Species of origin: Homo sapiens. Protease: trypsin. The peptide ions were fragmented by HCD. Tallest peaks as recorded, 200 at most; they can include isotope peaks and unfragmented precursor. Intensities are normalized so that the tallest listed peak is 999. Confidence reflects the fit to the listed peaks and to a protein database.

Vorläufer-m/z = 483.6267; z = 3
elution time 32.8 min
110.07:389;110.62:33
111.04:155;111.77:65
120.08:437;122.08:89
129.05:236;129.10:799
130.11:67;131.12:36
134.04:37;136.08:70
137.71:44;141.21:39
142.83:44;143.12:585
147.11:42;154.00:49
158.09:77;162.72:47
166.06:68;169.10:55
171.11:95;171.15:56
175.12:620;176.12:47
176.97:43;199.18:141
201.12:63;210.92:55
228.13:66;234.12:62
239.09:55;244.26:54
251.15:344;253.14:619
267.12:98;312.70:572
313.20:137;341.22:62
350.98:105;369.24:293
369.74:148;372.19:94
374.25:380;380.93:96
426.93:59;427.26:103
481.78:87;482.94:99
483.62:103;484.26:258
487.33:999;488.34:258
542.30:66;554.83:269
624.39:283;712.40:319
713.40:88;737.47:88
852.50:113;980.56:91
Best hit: GLGIKQDIHLAKR
Confidence: 99%
PTMs: none
Formula: C64H113N21O17
Matched intensity: 60%
Bond coverage: 10 of 12
From protein: Protein sel-1 homolog 1 (SEL1L, Q9UBV2)
Residues: 677-689
Taxon: Homo sapiens
Order not shown by the fragments: G1-L2, A11-K12
Peak identities:
- immonium H, 110.07
- a2, 143.12
- y1-NH3, 158.09
- b2, 171.11
- y1, 175.12
- y1 M+1, 176.12
- b3, 228.13
- int IH, 251.15
- y5^2+, 312.70
- b4, 341.22
- y6^2+, 369.24
- y6^2+ M+1, 369.74
- int KQD, 372.19
- y3, 374.25
- y11^3+, 426.93
- int GIKQ, 427.26
- b9^2+, 481.78
- parent^3+, 483.62
- y4, 487.33
- y4 M+1, 488.34
- y9^2+, 554.83
- y5, 624.39
- b7, 712.40
- b7 M+1, 713.40
- y6, 737.47
- y7, 852.50
- y8, 980.56